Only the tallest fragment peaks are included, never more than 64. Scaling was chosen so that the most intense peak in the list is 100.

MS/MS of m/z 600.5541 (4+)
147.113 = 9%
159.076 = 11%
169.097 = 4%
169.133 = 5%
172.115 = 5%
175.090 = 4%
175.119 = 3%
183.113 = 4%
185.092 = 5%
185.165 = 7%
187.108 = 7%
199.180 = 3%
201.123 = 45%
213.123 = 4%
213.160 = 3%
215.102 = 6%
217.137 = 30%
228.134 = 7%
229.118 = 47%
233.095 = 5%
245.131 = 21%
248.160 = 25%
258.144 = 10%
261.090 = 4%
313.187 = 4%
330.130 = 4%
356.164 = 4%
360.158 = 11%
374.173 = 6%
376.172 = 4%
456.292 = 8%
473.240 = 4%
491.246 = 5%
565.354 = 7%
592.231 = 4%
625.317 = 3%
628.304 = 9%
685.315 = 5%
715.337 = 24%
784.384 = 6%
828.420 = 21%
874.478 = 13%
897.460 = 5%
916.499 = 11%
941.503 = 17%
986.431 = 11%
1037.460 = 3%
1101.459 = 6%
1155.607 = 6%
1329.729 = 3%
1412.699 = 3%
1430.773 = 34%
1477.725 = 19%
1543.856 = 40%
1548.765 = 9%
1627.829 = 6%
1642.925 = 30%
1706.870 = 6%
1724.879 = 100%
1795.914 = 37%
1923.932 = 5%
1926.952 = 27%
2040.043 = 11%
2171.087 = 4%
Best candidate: VEMLMAPSKEQDVLLSHQDTK
Assignment confidence: secure, 99%
Mods: none | Elemental formula: C102H171N27O35S2 | Monoisotopic mass: 2398.1872 Da | Mass error: +0.0 ppm | Bonds covered: 15 of 20 | Species: Mus musculus | Measured neutral mass: 2398.187 Da | Stretches of unproven order: V1-E2, S8-K9, E10-Q11, D12-V13, Q18-D19
Ions assigned: 147.113 is y1 | 169.097 is AP internal | 185.092 is PS internal | 185.165 is VL-28 internal | 187.108 is DV-28 internal | 201.123 is a2 | 213.160 is VL internal | 215.102 is DV internal | 217.137 is ML-28 internal | 229.118 is b2 | 233.095 is EM-28 internal | 245.131 is ML internal | 248.160 is y2 | 258.144 is KE internal | 261.090 is EM internal | 313.187 is PSK internal | 356.164 is EML-18 internal | 360.158 is b3 | 374.173 is EML internal | 376.172 is MLM internal | 473.240 is b4 | 491.246 is y4 | 628.304 is y5 | 685.315 is PSKEQD internal | 715.337 is y6 | 828.420 is y7 | 941.503 is y8 | 1155.607 is y10 | 1412.699 is y12 | 1627.829 is y14 | 1706.870 is y15-18 | 1724.879 is y15 | 1795.914 is y16 | 1926.952 is y17 | 2040.043 is y18 | 2171.087 is y19

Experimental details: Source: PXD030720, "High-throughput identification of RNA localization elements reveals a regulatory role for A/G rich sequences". The analysed material came from Mus musculus. The sample: material: RNA pull-down eluate from differentiated neuronal cell lysate; extract: desthiobiotinylated RNA affinity purification. Digest: trypsin. Data were collected on Q Exactive HF. Fragments with a clear isotope pattern were recalculated as singly charged ions.